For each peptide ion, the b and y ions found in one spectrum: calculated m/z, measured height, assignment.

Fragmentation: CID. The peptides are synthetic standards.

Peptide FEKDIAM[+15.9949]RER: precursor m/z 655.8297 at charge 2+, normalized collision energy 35
277.118 2.3 b2
304.162 9.2 y2
317.166 1.2 b5++
352.684 2.0 b6++
396.213 33.8 y6++
405.213 9.4 b3
426.202 3.3 b7++
453.727 6.4 y7++
460.263 3.1 y3
504.253 5.0 b8++
517.774 100.0 y8++
520.240 59.5 b4
582.296 16.5 y9++
607.298 48.1 y4
633.324 75.7 b5
678.335 9.6 y5
704.361 4.4 b6
791.419 53.2 y6
851.397 5.4 b7
906.446 7.7 y7
1007.498 6.1 b8
1034.541 6.8 y8
1136.541 32.3 b9
1163.584 9.2 y9

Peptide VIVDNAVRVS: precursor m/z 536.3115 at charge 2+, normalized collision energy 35
205.118 7.1 y2
213.160 25.6 b2
266.166 0.1 y5++
312.228 7.1 b3
323.188 0.2 y6++
361.219 38.5 y3
427.255 7.0 b4
430.235 22.3 y8++
434.256 100.0 b8++
460.288 23.0 y4
483.790 69.8 b9++
486.777 2.3 y9++
531.325 4.2 y5
541.298 0.3 b5
612.335 12.2 b6
645.368 12.8 y6
711.404 14.7 b7
760.395 34.6 y7
859.463 90.3 y8
867.505 41.4 b8
966.573 2.4 b9
972.547 1.1 y9

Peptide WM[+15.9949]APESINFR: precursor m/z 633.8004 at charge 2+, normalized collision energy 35
175.119 0.1 y1
322.187 4.9 y2
334.122 32.0 b2
383.198 0.1 y6++
405.159 26.7 b3
431.725 2.8 y7++
436.230 20.8 y3
467.243 4.5 y8++
502.212 1.8 b4
540.761 3.0 y9++
549.314 6.2 y4
636.346 0.8 y5
718.286 1.1 b6
765.389 2.1 y6
831.371 3.4 b7
862.442 80.6 y7
933.479 100.0 y8
945.413 1.4 b8
1080.514 3.6 y9
1092.482 0.9 b9

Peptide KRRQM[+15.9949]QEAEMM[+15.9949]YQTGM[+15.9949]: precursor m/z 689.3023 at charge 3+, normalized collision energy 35
221.156 0.1 b3++
223.075 6.4 y2
285.185 0.2 b4++
285.203 0.2 b2
324.122 11.1 y3
422.732 0.5 b6++
441.304 0.7 b3
452.181 3.6 y4
487.253 3.2 b7++
522.772 2.6 b8++
569.363 0.7 b4
587.293 3.9 b9++
615.244 10.1 y5
652.814 2.1 b10++
716.398 0.4 b5
726.331 14.4 b11++
762.280 1.8 y6
807.863 42.3 b12++
844.457 0.4 b6
871.892 100.0 b13++
891.352 4.4 y14++
893.320 1.6 y7
922.416 23.2 b14++
950.927 76.5 b15++
969.402 1.6 y15++
973.500 0.4 b7
1022.363 0.6 y8
1044.537 0.2 b8
1093.400 0.5 y9
1173.579 0.2 b9
1222.443 0.1 y10
1304.620 0.1 b10
1350.501 0.1 y11

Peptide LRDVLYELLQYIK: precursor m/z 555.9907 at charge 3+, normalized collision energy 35
212.134 0.1 y3++
242.648 1.2 b4++
260.197 5.9 y2
270.192 0.8 b2
276.163 0.7 y4++
385.219 0.5 b3
423.260 20.5 y3
484.288 3.5 b4
551.319 0.1 y4
558.327 1.5 b9++
591.842 0.5 y9++
597.372 15.3 b5
622.356 11.5 b10++
641.376 0.1 y10++
664.403 46.4 y5
698.890 0.3 y11++
703.888 19.0 b11++
760.430 100.0 b12++
760.435 100.0 b6
776.940 2.7 y12++
777.487 22.1 y6
889.478 18.0 b7
906.529 8.3 y7
1002.562 8.8 b8
1069.593 1.6 y8
1115.646 0.8 b9
1182.677 0.1 y9
1243.704 0.5 b10
1281.745 0.1 y10
1406.768 0.3 b11

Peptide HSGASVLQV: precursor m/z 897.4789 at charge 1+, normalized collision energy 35
282.120 1.5 b3
353.157 7.6 b4
359.229 3.1 y3
440.189 4.1 b5
458.297 1.6 y4
539.257 27.7 b6
545.329 2.0 y5
616.366 5.7 y6
652.341 61.9 b7
673.388 10.3 y7
760.420 6.8 y8
780.400 100.0 b8

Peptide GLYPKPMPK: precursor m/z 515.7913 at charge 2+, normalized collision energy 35
147.113 1.0 y1
171.113 2.1 b2
244.166 10.3 y2
280.166 0.2 b5++
300.681 2.4 y5++
334.176 9.6 b3
349.207 11.9 y6++
375.206 1.3 y3
394.212 1.5 b7++
430.739 79.5 y7++
431.229 79.5 b4
442.739 16.0 b8++
472.259 10.8 y4
487.281 9.3 y8++
559.324 0.4 b5
600.354 5.0 y5
656.377 3.3 b6
697.407 100.0 y6
787.417 8.8 b7
860.470 10.8 y7
884.470 8.5 b8

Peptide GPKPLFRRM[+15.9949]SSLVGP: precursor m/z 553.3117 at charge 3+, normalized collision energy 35
155.081 0.1 b2
173.092 10.8 y2
247.160 0.1 b5++
272.160 1.3 y3
283.176 1.8 b3
380.229 0.3 b4
385.245 0.2 y4
398.745 0.6 b7++
431.726 0.2 y8++
472.277 0.5 y5
476.796 0.8 b8++
559.309 0.4 y6
583.311 0.9 y10++
593.829 0.9 b10++
637.345 1.2 b11++
639.853 2.5 y11++
640.382 2.5 b6
688.379 79.9 y12++
693.887 10.5 b12++
706.344 0.2 y7
743.422 100.0 b13++
752.427 8.0 y13++
771.932 77.3 b14++
796.483 0.1 b7
862.445 0.3 y8
952.584 0.1 b8
1186.651 0.1 b10

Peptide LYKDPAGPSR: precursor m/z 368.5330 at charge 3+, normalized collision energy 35
175.119 2.6 y1
180.106 12.1 y3++
203.128 0.2 b3++
208.616 25.3 y4++
244.135 2.7 y5++
260.642 3.5 b4++
262.151 9.8 y2
277.155 14.3 b2
292.661 15.8 y6++
309.168 5.8 b5++
344.687 48.1 b6++
350.175 3.3 y7++
359.204 41.9 y3
405.250 1.9 b3
414.222 100.0 y8++
416.225 80.0 y4
421.724 0.5 b8++
465.240 1.0 b9++
487.262 2.9 y5
495.754 85.4 y9++
520.277 6.9 b4
584.315 4.7 y6
617.329 3.7 b5
688.366 10.8 b6
699.342 3.1 y7
745.388 4.2 b7
827.437 0.1 y8

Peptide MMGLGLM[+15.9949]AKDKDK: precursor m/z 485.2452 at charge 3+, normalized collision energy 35
147.113 0.3 y1
195.621 0.1 y3++
253.134 0.1 y4++
262.140 0.4 y2
263.088 6.9 b2
317.182 0.1 y5++
320.110 1.6 b3
352.701 0.1 y6++
390.235 1.0 y3
426.218 0.3 y7++
433.194 1.4 b4
475.237 0.2 b9++
490.215 0.1 b5
505.262 0.2 y4
511.271 10.9 y9++
532.750 0.8 b10++
596.324 100.0 y11++
596.798 100.0 b11++
603.299 0.2 b6
633.357 0.1 y5
654.311 2.6 b12++
661.844 33.9 y12++
704.394 0.1 y6
750.335 0.1 b7
821.372 0.1 b8
851.429 0.1 y7
949.467 0.1 b9
1021.535 0.1 y9
1064.494 0.1 b10
1134.619 0.1 y10

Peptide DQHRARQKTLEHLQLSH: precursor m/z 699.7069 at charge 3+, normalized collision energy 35
243.109 11.8 y2
244.093 1.4 b2
269.130 0.8 b4++
299.171 0.8 y5++
356.193 7.3 y3
381.152 0.5 b3
382.699 2.1 b6++
432.222 0.5 y7++
484.251 3.5 y4
488.764 1.0 y8++
510.776 3.0 b8++
537.253 3.3 b4
539.288 8.3 y9++
561.300 4.6 b9++
597.336 11.3 y5
603.336 11.5 y10++
608.290 6.4 b5
617.842 7.8 b10++
667.365 19.8 y11++
682.363 54.1 b11++
734.394 6.3 y6
745.415 1.3 y12++
750.893 18.2 b12++
764.391 2.3 b6
780.934 4.3 y13++
807.435 24.6 b13++
863.437 10.8 y7
871.464 54.1 b14++
892.450 3.5 b7
928.006 100.0 b15++
971.522 60.1 b16++
976.521 2.2 y8
991.543 0.6 y16++
1020.545 0.7 b8
1077.569 1.5 y9
1205.664 0.8 y10
1234.676 0.4 b10
1333.722 0.1 y11
1363.719 0.6 b11
1716.962 0.2 y14

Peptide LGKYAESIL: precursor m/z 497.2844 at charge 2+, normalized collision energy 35
171.113 1.7 b2
231.639 0.1 b4++
245.186 9.5 y2
267.158 0.3 b5++
299.208 30.5 b3
332.218 10.4 y3
375.195 6.0 b7++
412.232 2.4 y7++
431.737 83.9 b8++
440.742 3.1 y8++
461.261 11.4 y4
462.271 7.7 b4
532.298 2.3 y5
533.308 22.8 b5
662.351 46.4 b6
695.361 5.5 y6
749.383 49.2 b7
823.456 7.5 y7
862.467 100.0 b8
880.477 8.7 y8